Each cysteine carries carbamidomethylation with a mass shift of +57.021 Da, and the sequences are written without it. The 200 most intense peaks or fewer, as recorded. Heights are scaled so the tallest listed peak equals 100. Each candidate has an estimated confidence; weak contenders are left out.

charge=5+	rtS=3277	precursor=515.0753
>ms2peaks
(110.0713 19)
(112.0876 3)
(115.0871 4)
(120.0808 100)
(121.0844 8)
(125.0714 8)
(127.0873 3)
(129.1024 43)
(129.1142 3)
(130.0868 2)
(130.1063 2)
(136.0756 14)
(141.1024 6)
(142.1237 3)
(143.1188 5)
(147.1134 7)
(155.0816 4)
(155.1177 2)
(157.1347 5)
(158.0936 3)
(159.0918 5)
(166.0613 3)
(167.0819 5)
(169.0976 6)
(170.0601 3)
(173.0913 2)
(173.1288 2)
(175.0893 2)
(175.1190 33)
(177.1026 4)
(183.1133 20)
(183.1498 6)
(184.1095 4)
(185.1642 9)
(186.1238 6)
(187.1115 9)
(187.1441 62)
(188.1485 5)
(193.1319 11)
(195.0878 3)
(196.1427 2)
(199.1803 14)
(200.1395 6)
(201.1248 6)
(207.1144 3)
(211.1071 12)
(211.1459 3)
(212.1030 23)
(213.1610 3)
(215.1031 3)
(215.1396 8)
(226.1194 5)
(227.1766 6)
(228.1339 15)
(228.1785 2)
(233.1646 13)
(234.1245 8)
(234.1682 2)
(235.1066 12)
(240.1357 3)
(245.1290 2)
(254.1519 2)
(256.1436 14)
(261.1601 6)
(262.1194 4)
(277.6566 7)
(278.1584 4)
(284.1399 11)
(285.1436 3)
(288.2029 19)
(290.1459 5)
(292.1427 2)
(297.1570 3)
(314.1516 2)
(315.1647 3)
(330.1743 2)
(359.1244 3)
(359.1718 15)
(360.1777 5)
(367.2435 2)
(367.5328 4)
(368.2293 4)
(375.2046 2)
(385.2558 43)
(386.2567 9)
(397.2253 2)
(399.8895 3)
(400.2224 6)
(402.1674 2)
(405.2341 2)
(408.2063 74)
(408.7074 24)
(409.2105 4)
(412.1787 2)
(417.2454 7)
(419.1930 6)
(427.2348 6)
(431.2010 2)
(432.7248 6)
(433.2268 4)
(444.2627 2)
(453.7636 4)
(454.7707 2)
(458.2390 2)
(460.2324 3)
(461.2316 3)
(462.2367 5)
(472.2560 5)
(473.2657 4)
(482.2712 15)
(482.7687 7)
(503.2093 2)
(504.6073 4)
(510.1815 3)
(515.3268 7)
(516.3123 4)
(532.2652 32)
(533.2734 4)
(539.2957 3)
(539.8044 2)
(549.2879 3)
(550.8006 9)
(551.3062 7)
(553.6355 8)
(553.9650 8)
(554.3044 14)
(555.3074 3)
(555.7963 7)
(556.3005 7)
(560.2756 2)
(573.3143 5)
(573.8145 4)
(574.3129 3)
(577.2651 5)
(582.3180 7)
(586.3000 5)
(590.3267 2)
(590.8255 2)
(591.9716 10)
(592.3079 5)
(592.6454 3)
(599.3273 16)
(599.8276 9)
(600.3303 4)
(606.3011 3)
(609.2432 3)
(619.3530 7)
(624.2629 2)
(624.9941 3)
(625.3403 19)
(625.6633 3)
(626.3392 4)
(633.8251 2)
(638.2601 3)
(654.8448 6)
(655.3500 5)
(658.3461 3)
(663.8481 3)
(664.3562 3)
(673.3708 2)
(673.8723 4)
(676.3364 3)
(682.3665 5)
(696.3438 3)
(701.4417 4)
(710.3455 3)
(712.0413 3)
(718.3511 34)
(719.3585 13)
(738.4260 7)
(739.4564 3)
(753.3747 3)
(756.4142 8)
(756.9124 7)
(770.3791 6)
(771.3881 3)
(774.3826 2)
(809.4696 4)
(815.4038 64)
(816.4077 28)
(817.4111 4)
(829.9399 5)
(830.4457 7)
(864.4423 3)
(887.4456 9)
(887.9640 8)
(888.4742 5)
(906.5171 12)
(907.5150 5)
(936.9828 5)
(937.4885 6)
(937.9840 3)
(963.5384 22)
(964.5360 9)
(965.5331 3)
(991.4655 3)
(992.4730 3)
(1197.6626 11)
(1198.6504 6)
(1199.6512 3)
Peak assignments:
immonium H 110.0713
immonium R-NH3 112.0876
immonium F 120.0808
immonium F iso1 121.0844
immonium R 129.1142
y1-NH3 158.0936
y1 175.1190
a2 200.1395
b2-NH3 211.1071
internal GPA 226.1194
b2 228.1339
y4++ 277.6566
y4++ iso1 278.1584
y2 288.2029
internal PHG 292.1427
internal GKE-H2O 297.1570
internal GKE 315.1647
internal PNF 359.1718
internal PNF iso1 360.1777
y10+++ 367.5328
internal NFL 375.2046
y11+++ 399.8895
y3-NH3 400.2224
y7++ 405.2341
y3 417.2454
internal VDFG 419.1930
y8++ 453.7636
internal PHGPA 460.2324
internal FGKE 462.2367
internal PNFL 472.2560
y9-H2O++ 473.2657
y9++ 482.2712
y9++ iso1 482.7687
y14+++ 504.6073
y10++ 550.8006
y10++ iso1 551.3062
y15+++ 553.6355
y15+++ iso1 553.9650
y4 554.3044
y4 iso1 555.3074
internal PHGPAL 573.3143
internal PHGPAL iso1 574.3129
b5 586.3000
y11-H2O++ 590.3267
y11-H2O++ iso1 590.8255
y16+++ 591.9716
y16+++ iso1 592.3079
y16+++ iso2 592.6454
y11++ 599.3273
y11++ iso1 599.8276
y11++ iso2 600.3303
y17+++ 624.9941
y5 625.3403
y5 iso1 626.3392
y12-H2O++ 654.8448
y12-H2O++ iso1 655.3500
y12++ 663.8481
y6 738.4260
y14++ 756.4142
y14++ iso1 756.9124
y7 809.4696
y15++ 829.9399
y15++ iso1 830.4457
y16++ 887.4456
y8 906.5171
y8 iso1 907.5150
y17++ 936.9828
y17++ iso1 937.4885
y17++ iso2 937.9840
y9 963.5384
y9 iso1 964.5360
y9 iso2 965.5331
y11 1197.6626
Best match: LNPNFLVDFGKEPHGPALAHELR, high
Molecular formula: C118H179N33O32; Calculated mass: 2570.3394 Da; Precursor error: +0.3 ppm; Backbone bonds with an ion: 18 of 22; Protein match: Methanethiol oxidase (SELENBP1, A0A5F9D1J7); Location: 463-485; Protein's organism: Oryctolagus cuniculus; Measured neutral mass: 2570.340 Da

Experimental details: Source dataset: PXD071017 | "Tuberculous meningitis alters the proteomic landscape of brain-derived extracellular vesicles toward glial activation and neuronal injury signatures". This one is from Oryctolagus cuniculus. Sample conditions: material: brain-derived extracellular vesicles. Protein digestion was performed with trypsin. The mass spectrometer used for acquisition was Orbitrap Exploris 240.